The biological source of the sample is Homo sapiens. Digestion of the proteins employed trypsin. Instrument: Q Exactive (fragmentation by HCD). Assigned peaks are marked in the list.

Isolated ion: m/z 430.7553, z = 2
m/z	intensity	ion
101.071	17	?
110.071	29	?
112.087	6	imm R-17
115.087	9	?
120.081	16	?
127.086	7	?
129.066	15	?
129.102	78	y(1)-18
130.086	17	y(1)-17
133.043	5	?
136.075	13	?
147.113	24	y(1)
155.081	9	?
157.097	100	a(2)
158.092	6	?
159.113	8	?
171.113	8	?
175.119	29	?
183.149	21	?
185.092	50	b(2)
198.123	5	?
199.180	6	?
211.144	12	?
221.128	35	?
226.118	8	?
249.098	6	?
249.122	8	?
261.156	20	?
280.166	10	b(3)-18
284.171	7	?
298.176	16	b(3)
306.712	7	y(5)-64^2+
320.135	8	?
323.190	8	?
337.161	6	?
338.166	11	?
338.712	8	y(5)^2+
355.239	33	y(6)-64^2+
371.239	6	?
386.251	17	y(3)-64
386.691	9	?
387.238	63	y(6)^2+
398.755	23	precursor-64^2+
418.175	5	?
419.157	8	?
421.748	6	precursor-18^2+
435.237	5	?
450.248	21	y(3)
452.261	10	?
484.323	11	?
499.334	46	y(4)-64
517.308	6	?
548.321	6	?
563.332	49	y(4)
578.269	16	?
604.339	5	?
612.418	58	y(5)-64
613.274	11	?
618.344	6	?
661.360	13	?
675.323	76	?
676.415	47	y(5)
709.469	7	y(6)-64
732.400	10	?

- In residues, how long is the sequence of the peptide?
  7 residues long.

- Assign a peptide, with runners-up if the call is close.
  SPLLM(+15.99)RK - 99%